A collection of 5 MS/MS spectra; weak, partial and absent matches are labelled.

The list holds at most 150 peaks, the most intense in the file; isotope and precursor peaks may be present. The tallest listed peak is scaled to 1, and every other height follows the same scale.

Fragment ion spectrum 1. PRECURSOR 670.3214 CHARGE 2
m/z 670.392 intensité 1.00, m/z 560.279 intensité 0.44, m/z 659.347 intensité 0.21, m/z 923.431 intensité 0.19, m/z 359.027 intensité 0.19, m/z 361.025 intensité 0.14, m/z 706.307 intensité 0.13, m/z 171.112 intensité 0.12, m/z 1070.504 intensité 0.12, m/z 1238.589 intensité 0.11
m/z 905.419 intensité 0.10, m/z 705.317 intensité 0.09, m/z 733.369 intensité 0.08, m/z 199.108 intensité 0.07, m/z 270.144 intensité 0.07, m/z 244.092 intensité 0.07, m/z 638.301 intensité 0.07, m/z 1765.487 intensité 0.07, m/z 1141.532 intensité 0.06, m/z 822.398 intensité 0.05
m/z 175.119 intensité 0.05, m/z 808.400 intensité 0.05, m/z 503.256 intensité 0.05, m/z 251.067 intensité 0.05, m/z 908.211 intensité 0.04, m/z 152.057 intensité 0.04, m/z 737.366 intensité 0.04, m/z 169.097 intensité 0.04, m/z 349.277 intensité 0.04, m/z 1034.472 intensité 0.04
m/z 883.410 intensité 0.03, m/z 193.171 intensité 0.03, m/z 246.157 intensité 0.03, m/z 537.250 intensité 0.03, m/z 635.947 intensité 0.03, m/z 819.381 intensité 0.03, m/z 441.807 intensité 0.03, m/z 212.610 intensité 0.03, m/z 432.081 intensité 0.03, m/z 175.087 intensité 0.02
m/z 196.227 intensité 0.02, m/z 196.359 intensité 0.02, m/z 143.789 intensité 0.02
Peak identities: 537.250: y5; 638.301: y6 +T; 737.366: y7 +V; 808.400: y8 +A; 923.431: y9 +D; 1070.504: y10 +F; 1141.532: y11 +A; 1238.589: y12 +P; 199.108: b2 +TP; 270.144: b3 +A; 905.419: y9-H2O; 171.112: a2
Hits:
#1 TPAFDAVTSDTSK [very strong, 99%]
Precursor error: -1.6 ppm; Share of listed intensity explained: 25%; From protein: Phosphoinositide 3-kinase adapter subunit (aap-1, G5EDP9)

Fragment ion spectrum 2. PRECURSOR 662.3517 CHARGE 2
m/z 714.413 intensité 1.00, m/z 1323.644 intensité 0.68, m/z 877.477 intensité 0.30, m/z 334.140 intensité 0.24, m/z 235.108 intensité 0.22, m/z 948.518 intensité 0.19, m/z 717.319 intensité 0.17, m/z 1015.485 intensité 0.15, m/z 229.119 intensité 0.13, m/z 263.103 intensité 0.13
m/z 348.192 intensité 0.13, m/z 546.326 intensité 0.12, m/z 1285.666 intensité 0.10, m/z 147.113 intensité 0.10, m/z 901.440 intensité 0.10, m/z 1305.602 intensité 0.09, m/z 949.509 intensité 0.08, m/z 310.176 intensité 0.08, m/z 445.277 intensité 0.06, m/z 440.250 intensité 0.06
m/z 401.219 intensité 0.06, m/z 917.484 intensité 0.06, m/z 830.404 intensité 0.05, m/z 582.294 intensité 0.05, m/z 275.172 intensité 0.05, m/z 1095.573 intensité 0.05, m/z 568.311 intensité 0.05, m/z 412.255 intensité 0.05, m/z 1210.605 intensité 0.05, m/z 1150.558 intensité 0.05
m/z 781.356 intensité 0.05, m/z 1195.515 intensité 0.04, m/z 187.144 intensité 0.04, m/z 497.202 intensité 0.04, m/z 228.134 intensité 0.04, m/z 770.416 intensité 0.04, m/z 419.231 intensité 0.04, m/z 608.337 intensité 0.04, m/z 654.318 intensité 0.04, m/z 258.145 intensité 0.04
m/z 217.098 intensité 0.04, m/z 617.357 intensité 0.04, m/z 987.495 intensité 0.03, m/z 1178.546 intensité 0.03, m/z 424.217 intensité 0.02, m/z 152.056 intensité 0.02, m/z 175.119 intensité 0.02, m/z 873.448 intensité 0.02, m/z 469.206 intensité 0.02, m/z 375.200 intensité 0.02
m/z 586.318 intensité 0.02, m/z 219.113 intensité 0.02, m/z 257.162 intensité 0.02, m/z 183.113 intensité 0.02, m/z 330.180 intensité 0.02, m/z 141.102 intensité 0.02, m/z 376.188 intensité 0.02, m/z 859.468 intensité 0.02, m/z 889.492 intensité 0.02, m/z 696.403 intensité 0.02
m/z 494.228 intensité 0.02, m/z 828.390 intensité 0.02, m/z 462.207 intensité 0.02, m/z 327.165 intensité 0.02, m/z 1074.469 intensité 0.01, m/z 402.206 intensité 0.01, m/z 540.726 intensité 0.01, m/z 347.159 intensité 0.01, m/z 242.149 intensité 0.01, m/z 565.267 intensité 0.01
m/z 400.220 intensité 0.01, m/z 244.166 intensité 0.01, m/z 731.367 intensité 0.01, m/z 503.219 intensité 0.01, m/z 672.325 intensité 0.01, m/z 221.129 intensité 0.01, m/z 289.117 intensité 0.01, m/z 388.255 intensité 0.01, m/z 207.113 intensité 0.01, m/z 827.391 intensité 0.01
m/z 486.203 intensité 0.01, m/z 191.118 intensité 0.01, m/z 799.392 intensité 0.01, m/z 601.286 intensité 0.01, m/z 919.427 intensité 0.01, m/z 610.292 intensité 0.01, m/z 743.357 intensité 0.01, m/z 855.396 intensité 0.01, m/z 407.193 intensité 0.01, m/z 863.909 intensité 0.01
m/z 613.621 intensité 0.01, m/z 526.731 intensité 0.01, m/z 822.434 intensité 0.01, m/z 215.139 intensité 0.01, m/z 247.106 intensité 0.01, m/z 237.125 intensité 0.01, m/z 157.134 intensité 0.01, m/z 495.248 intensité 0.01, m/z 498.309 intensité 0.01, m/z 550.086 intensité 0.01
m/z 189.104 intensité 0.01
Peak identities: 147.113: y1 +K; 275.172: y2 +Q; 388.255: y3 +L; 445.277: y4 +G; 546.326: y5 +T; 617.357: y6 +A; 714.413: y7 +P; 877.477: y8 +Y; 948.518: y9 +A; 1095.573: y10 +F; 1210.605: y11 +N(+0.98); 229.119: b2 +LN(+0.98); 376.188: b3 +F; 610.292: b5 +AY; 257.162: y2-H2O; 258.145: y2-NH3; 696.403: y7-H2O; 859.468: y8-H2O; 919.427: b9-NH3; 348.192: a3; 582.294: a5; 327.165: int(PATG); 334.140: int(N(+0.98)FA); 400.220: int(TGLQ); 440.250: int(PATGL); 497.202: int(N(+0.98)FAY); 568.311: int(PATGLQ)
Hits:
#1 LN(+0.98)FAYPATGLQK [very strong, 99%]
Precursor error: +1.4 ppm; Share of listed intensity explained: 48%; From protein: Small ribosomal subunit protein eS6 (rps-6, Q9NEN6)

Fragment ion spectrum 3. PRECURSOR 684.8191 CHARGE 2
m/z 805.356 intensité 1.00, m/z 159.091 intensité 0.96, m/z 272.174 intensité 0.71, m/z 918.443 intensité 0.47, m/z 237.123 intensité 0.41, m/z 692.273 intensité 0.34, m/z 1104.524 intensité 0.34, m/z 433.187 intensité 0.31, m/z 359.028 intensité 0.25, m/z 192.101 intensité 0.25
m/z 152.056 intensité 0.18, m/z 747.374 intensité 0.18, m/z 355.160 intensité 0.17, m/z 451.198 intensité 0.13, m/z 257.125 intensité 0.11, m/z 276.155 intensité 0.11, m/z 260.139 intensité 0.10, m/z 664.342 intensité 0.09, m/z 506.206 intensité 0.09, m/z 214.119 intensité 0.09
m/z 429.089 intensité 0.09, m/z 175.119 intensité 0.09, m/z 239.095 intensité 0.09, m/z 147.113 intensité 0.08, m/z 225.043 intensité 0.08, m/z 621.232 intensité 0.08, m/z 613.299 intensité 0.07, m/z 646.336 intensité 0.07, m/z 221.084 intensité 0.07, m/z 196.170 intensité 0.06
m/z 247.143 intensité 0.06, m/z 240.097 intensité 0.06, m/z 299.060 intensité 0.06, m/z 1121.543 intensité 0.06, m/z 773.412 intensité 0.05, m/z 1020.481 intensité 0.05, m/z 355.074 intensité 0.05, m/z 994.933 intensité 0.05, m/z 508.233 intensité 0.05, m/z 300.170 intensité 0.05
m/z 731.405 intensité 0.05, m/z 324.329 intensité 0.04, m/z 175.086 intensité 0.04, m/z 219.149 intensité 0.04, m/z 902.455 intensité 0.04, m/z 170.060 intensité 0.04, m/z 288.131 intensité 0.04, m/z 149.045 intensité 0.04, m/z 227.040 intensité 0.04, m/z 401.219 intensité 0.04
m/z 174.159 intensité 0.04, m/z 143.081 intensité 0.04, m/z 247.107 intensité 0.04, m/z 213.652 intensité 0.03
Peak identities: 147.113: y1 +K; 276.155: y2 +E; 506.206: y4 +S(+27.99)D; 621.232: y5 +D; 692.273: y6 +A; 805.356: y7 +L; 918.443: y8 +I; 1104.524: y9 +W; 451.198: b3 +YTW; 247.107: b2-H2O; 433.187: b3-H2O; 237.123: a2; 272.174: int(WI-CO); 300.170: int(WI); 401.219: int(TWI); 159.091: imm(W)
Hits:
#1 YTWILADS(+27.99)DEK [strong, 85%]
Precursor error: -0.6 ppm; Share of listed intensity explained: 63%; From protein: Conserved secreted protein (stha-3, Q9XWS6)

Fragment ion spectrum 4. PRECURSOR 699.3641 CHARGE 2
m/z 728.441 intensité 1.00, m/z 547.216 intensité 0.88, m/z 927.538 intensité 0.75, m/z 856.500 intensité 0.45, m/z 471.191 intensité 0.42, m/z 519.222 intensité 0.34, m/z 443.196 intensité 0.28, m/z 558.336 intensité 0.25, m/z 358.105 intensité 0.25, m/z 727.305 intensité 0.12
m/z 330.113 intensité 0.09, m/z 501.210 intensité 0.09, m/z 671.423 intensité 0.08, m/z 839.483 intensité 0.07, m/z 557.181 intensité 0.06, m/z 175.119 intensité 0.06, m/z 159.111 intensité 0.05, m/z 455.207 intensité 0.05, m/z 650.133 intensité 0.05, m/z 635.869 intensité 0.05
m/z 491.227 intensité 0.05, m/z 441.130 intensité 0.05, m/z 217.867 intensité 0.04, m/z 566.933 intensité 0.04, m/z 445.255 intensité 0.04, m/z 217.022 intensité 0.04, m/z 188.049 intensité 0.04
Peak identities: 175.119: y1 +R; 445.255: y4 +QAA; 558.336: y5 +I; 671.423: y6 +I; 728.441: y7 +G; 856.500: y8 +Q; 927.538: y9 +A; 358.105: b3 +C(+39.99)DV; 471.191: b4 +I; 727.305: b7 +AQG; 839.483: y8-NH3; 330.113: a3; 443.196: a4
Hits:
#1 C(+39.99)DVIAQGIIQAAR [moderate, 70%]

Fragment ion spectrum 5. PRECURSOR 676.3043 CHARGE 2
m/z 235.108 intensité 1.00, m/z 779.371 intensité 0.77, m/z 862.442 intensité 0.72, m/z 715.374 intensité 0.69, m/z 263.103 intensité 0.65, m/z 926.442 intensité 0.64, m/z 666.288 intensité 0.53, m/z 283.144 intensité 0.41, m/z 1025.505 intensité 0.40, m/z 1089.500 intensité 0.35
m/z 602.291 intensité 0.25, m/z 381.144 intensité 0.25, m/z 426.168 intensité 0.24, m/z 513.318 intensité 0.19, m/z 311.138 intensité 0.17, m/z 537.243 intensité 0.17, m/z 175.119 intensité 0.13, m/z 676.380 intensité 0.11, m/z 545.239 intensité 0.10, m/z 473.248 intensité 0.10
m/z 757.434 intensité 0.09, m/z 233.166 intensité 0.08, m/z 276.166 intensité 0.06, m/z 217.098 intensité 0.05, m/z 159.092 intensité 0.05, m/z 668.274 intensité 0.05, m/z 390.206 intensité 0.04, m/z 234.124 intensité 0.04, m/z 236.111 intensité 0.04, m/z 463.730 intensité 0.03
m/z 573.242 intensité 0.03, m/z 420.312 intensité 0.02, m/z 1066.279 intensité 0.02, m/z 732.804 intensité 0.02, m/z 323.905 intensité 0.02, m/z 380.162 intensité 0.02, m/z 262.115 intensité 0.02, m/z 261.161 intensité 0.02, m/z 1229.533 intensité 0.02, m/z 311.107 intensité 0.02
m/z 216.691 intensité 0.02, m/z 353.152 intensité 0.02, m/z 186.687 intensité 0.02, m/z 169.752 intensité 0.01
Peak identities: 175.119: y1 +R; 276.166: y2 +T; 390.206: y3 +N; 537.243: y4 +M(+15.99); 666.288: y5 +E; 779.371: y6 +L; 926.442: y7 +F; 463.730: y7^2+; 1089.500: y8 +Y; 263.103: b2 +N(+0.98)F; 426.168: b3 +Y; 573.242: b4 +F; 473.248: y4-CH4SO; 602.291: y5-CH4SO; 715.374: y6-CH4SO; 862.442: y7-CH4SO; 1025.505: y8-CH4SO; 235.108: a2; 545.239: a4; 233.166: int(FL-CO); 261.161: int(FL); 283.144: int(FY-CO); 311.138: int(FY); 236.111: a2 isotope
Hits:
#1 N(+0.98)FYFLEM(+15.99)NTR [very strong, 98%]
Precursor error: +1.9 ppm; Share of listed intensity explained: 88%; From protein: Propionyl-CoA carboxylase alpha chain, mitochondrial (pcca-1, Q19842)

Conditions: Taxon: Caenorhabditis elegans. Protease: trypsin. The instrument was Q Exactive. Charge deconvolution was applied to those fragments whose charge was readable.